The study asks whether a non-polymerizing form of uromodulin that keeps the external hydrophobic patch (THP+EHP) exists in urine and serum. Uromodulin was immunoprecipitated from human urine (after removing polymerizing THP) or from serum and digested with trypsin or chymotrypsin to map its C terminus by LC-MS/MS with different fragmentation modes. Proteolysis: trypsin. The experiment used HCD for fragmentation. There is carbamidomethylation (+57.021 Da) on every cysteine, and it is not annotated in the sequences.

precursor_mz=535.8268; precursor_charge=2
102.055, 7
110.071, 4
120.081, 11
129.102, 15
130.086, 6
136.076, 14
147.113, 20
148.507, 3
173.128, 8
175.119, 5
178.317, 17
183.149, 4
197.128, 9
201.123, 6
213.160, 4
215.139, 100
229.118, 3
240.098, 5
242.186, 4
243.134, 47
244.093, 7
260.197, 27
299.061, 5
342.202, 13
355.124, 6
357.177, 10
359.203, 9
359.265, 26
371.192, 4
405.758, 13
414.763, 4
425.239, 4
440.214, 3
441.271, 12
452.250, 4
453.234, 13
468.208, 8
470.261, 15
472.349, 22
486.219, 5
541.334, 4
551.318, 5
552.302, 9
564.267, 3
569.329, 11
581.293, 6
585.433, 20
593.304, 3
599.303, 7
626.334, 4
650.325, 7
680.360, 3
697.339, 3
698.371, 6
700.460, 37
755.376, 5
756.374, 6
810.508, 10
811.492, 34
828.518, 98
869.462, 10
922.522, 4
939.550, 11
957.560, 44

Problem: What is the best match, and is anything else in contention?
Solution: LEQDLLVLK [strong]

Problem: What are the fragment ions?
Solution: 215.14 a(2), 828.52 y(7), 243.13 b(2), 957.56 y(8), 700.46 y(6), 811.49 y(7)-NH3, 260.20 y(2), 359.27 y(3), 472.35 y(4), 585.43 y(5), 147.11 y(1), 129.10 y(1)-H2O, 470.26 int(QDLL), 405.76 y(7)-H2O^2, 342.20 int(DLL), 441.27 int(DLLV), 939.55 y(8)-H2O, 810.51 y(7)-H2O, 357.18 int(QDL), 468.21 b(4)-H2O, 599.30 b(5), 102.06 E immonium, 244.09 int(QD), 581.29 b(5)-H2O, 130.09 y(1)-NH3, 201.12 int(DL-CO), 486.22 b(4), 213.16 int(LV), 242.19 y(2)-H2O, 371.19 b(3), 414.76 y(7)^2, 229.12 int(DL)

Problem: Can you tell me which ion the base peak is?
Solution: The ion a(2) gives the peak at m/z 215.139; it corresponds to the first 2 residues (LE), charge 1+, minus CO.

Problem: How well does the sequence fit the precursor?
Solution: The expected m/z is 535.8264, making the error +0.7 ppm.

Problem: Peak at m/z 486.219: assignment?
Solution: It is b(4) at m/z 486.219: the first 4 residues (LEQD), charge 1+.

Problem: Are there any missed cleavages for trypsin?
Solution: The peptide contains none.